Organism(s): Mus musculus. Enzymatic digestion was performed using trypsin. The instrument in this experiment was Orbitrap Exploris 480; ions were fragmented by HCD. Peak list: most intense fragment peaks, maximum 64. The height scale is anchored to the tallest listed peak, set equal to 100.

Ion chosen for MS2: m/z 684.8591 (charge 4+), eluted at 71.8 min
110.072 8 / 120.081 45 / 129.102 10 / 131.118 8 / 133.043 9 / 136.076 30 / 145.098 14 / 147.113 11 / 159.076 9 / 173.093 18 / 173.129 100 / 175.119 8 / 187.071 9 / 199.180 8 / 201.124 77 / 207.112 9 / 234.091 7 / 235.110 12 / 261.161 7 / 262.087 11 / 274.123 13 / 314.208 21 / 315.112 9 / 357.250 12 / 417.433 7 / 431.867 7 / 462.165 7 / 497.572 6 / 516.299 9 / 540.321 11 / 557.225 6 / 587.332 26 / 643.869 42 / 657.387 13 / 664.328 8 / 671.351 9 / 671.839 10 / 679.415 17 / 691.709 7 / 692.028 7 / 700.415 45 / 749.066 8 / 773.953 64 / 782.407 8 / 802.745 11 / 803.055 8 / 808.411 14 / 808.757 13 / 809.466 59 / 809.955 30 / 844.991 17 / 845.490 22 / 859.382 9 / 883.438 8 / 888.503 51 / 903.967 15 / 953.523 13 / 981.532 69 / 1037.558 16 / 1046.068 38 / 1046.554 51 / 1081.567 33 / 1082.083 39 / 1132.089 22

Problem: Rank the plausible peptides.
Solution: SLLC[+57.0215]TAEGESAAFLLSNHRPPQPLK
Probability: 99%
Next best: none close

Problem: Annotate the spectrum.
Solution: immonium H at 110.072, immonium F at 120.081, y1-18 at 129.102, immonium C(cam) at 133.043, int TA-28 at 145.098, y1 at 147.113, int SA at 159.076, int TA at 173.093, a2 at 173.129, int EG at 187.071, b2 at 201.124, int C[+57.0215]T-28 at 234.091, int FL at 261.161, int C[+57.0215]T at 262.087, int LC[+57.0215] at 274.123, b3 at 314.208, y3 at 357.250, int C[+57.0215]TAE at 462.165, y13(3+) at 516.299, y10(2+) at 587.332, y11(2+) at 643.869, y6 at 679.415, y12(2+) at 700.415, y13(2+) at 773.953, y22(3+) at 808.411, y14(2+) at 809.466, y15(2+) at 844.991, y15(2+) M+1 at 845.490, y16(2+) at 888.503, y18(2+) at 981.532, y19-17(2+) at 1037.558, y19(2+) at 1046.068, y20(2+) at 1081.567, y21(2+) at 1132.089

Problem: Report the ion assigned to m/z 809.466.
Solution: m/z 809.466, ion y14(2+), the last 14 residues (AFLLSNHRPPQPLK), charge 2+.